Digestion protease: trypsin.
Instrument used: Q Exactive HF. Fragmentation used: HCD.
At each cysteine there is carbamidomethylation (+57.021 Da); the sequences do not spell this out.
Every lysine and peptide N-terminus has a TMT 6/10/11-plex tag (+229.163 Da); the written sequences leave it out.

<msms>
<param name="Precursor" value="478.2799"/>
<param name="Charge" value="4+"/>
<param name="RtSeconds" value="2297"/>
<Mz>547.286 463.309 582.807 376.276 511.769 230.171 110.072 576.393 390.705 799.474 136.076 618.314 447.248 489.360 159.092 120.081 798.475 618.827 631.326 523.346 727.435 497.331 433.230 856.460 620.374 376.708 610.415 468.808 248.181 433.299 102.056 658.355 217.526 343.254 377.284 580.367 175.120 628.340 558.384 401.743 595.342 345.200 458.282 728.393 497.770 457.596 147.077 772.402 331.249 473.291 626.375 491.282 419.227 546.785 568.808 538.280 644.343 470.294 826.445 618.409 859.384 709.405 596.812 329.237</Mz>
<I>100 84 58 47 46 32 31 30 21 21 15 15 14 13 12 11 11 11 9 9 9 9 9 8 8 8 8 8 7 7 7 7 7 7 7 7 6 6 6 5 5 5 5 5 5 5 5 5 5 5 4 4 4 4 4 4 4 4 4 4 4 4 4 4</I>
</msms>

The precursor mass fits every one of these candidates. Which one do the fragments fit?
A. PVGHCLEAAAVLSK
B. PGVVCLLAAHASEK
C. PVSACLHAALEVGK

PVGHCLEAAAVLSK (A).

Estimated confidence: very high
Peak annotations: 376.276 y1+ +K, 463.309 y2+ +S, 576.393 y3+ +L, 620.374 b4+, 390.705 b5++ +C, 447.248 b6++ +L, 511.769 b7++ +E, 547.286 b8++ +A, 582.807 b9++ +A, 558.384 y3-H2O+, 538.280 b8-H2O++, 102.056 Imm-E, 110.072 Imm-H, 230.171 cleaved tag